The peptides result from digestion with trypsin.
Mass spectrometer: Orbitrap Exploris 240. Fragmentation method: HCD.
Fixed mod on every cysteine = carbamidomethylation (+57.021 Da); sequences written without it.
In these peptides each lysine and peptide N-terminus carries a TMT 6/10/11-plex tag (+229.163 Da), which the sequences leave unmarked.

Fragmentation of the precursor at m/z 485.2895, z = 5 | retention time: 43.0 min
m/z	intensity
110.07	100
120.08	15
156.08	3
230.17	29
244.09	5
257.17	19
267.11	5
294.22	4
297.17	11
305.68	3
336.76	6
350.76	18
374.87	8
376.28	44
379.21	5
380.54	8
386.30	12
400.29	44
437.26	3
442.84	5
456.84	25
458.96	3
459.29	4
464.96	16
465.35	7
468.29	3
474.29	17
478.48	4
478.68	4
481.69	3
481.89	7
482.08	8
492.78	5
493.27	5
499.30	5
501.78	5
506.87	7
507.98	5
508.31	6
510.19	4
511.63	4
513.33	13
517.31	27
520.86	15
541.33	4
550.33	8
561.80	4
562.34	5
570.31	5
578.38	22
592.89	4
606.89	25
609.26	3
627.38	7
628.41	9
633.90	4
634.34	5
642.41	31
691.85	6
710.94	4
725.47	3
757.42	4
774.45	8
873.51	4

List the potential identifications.
1. KLVLQN(deam)GAHEVFNHK (99%)

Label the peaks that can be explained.
376.28 y1 +K, 513.33 y2 +H, 257.17 y2²⁺, 627.38 y3 +N, 774.45 y4 +F, 873.51 y5 +V, 437.26 y5²⁺, 501.78 y6²⁺ +E, 570.31 y7²⁺ +H, 380.54 y7³⁺, 634.34 y9²⁺ +GA, 691.85 y10²⁺ +N(deam), 294.22 b1²⁺ +K, 350.76 b2²⁺ +L, 400.29 b3²⁺ +V, 456.84 b4²⁺ +L, 520.86 b5²⁺ +Q, 578.38 b6²⁺ +N(deam), 606.89 b7²⁺ +G, 642.41 b8²⁺ +A, 710.94 b9²⁺ +H, 474.29 b9³⁺, 517.31 b10³⁺ +E, 550.33 b11³⁺ +V, 305.68 y3-NH3²⁺, 757.42 y4-NH3, 379.21 y4-NH3²⁺, 492.78 y6-H2O²⁺, 493.27 y6-NH3²⁺, 561.80 y7-NH3²⁺, 481.69 precursor-H2O⁵⁺, 481.89 precursor-NH3⁵⁺, 244.09 internal QN(deam), 267.11 internal HE, 110.07 immonium H, 120.08 immonium F, 230.17 whole tag, 482.08 precursor-NH3⁵⁺ isotope

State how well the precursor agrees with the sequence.
The theoretical value, m/z 485.2893, yields a relative error of +0.4 ppm.

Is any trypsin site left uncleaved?
1 missed: after K1.